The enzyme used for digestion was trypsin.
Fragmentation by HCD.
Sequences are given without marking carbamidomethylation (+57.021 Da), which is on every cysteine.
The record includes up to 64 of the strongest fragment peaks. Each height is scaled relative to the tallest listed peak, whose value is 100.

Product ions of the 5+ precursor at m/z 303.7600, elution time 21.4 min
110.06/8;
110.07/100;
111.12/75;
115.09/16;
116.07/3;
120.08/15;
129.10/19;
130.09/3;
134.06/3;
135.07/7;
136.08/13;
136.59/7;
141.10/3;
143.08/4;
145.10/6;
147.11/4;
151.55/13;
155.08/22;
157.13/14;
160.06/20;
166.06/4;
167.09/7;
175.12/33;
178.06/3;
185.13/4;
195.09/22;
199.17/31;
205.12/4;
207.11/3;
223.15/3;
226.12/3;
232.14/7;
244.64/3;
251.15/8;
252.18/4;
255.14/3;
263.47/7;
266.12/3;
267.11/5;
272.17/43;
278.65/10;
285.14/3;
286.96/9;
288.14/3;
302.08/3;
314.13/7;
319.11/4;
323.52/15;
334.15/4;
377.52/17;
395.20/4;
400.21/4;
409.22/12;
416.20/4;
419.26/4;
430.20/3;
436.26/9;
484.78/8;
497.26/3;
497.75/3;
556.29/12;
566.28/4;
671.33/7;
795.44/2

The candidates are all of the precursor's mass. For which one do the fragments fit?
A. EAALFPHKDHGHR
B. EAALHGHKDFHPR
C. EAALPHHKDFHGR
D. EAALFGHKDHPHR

EAALHGHKDFHPR, choice B.

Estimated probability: 90%
Matched peaks: 110.07 [H immonium], 120.08 [F immonium], 136.59 [y2^2], 175.12 [y1], 205.12 [y3^2], 255.14 [y2-NH3], 272.17 [y2], 278.65 [y4^2], 377.52 [y9^3], 400.21 [y6^2], 497.26 [y8^2], 556.29 [y4], 671.33 [y5]